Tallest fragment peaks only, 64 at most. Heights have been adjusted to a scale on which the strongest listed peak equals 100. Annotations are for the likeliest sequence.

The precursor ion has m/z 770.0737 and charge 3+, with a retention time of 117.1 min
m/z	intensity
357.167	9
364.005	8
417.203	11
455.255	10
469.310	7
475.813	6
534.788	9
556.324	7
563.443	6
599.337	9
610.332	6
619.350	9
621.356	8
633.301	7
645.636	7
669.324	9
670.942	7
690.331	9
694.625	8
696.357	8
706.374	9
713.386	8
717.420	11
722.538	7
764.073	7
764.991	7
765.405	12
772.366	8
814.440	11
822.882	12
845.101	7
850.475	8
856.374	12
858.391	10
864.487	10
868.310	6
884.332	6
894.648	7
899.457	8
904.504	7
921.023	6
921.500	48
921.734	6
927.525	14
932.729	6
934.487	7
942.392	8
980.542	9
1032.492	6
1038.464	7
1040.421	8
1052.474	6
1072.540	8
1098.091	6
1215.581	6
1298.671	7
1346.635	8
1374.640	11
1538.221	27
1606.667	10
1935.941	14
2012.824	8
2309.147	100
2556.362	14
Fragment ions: 717.420 -> y7, 864.487 -> y8 +F, 921.500 -> y9 +G, 534.788 -> y10++ +M[+15.9949], 713.386 -> b7, 927.525 -> b9 +IT, 556.324 -> b11++ +AL, 904.504 -> y9-NH3, 696.357 -> b7-NH3, 455.255 -> b9-H2O++, 980.542 -> b10-H2O, 764.073 -> precursor-H2O+++
Shortlist:
- RASTPISITALEM[+15.9949]GFAVTAISR: 0.90
Modified residues: oxidation on M13 | Chemical formula: C100H170N28O32S | Monoisotopic mass: 2307.2257 Da | Share of listed intensity explained: 22% | Cleavages seen: 7 of 21 | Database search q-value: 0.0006 | Protein: Immunoglobulin superfamily member 3 (IGSF3, O75054)

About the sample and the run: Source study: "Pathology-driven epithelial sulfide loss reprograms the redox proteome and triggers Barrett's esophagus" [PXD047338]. Species: Homo sapiens. Conditions of this sample: material: esophageal biopsy. Proteins were proteolysed with trypsin. Instrument for these spectra: timsTOF Pro 2.